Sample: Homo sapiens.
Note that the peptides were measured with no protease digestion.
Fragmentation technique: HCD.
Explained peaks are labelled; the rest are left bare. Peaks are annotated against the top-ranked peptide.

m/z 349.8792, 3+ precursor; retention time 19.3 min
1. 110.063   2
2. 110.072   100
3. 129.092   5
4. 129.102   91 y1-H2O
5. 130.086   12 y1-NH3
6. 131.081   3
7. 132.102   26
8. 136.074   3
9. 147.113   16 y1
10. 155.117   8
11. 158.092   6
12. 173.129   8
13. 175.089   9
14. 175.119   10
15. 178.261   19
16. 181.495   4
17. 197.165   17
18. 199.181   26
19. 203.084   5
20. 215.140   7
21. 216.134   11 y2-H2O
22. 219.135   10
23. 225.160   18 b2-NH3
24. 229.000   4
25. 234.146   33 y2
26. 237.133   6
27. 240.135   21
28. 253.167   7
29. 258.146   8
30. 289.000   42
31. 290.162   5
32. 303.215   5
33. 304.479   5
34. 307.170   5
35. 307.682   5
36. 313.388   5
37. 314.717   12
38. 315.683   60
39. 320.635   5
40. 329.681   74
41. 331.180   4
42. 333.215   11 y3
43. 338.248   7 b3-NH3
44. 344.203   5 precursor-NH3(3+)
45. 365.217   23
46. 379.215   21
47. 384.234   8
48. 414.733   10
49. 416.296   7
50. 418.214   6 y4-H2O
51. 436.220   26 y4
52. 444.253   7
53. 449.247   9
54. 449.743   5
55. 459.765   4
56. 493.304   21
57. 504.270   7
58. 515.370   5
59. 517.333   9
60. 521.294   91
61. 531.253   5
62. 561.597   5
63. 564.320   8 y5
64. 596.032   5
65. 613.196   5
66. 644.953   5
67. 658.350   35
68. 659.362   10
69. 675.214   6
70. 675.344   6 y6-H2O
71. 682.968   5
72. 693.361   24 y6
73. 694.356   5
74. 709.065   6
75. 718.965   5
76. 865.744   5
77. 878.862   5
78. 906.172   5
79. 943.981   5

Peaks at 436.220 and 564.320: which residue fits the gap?
The peaks are 128.100 apart, matching lysine (K) with residue mass 128.095.

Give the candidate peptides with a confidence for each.
KLIEKCVSK
Est. probability: 0.99
Other candidates: -

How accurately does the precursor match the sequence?
The computed m/z is 349.8792; the error is therefore 0.0 ppm.

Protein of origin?
Dolichol-phosphate mannosyltransferase subunit 1 (DPM1, O60762), residues 197 to 205.